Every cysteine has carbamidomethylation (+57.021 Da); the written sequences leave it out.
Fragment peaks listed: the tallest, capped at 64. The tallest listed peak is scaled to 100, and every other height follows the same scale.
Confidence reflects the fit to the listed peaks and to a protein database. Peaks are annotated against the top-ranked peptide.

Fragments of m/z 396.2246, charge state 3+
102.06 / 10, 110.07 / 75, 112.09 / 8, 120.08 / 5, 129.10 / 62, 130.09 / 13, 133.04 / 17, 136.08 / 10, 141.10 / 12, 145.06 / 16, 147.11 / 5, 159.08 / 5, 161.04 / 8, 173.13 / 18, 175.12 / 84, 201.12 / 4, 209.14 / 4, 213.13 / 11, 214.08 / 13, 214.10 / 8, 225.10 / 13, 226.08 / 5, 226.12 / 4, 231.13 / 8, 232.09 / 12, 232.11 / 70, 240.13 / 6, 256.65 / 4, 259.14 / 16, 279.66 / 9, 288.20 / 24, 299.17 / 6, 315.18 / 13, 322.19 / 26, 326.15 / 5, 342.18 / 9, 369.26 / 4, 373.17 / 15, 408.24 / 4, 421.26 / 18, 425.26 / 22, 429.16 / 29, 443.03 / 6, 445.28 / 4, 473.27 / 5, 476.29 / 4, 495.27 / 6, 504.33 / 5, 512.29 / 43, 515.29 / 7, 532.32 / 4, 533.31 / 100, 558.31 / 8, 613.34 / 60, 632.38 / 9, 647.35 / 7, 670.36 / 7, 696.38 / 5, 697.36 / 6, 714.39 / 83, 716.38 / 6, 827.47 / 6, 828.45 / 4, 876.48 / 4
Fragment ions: 175.12 -> y1 +R, 288.20 -> y2 +L, 425.26 -> y3 +H, 213.13 -> y3^2, 512.29 -> y4 +S, 256.65 -> y4^2, 613.34 -> y5 +T, 714.39 -> y6 +T, 827.47 -> y7 +I, 473.27 -> b5, 408.24 -> y3-NH3, 495.27 -> y4-NH3, 696.38 -> y6-H2O, 697.36 -> y6-NH3, 342.18 -> b4-H2O, 445.28 -> a5, 145.06 -> internal SG, 173.13 -> internal SI-CO, 201.12 -> internal SI, 214.08 -> internal SGS-H2O, 225.10 -> internal SH, 232.09 -> internal SGS, 326.15 -> internal TSH, 110.07 -> Imm-H, 112.09 -> Imm-R-NH3
Top hit: KSGSITTSHLR
Reliability: 0.99
Mods: none | Elemental formula: C49H87N17O17 | Calculated mass: 1185.6466 Da | Share of listed intensity explained: 49% | Cleavages seen: 7 of 10 | Protein: Pyruvate:ferredoxin (Flavodoxin) oxidoreductase (HMPREF9195_00206, A0AA87NRN2) | Position in protein: 466-476

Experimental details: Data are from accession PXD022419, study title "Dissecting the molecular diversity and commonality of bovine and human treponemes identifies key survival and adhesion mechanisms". Conditions of this sample: organism: Treponema sp. T19; material: cell pellet. Protease: trypsin. The peptides were measured on Q Exactive.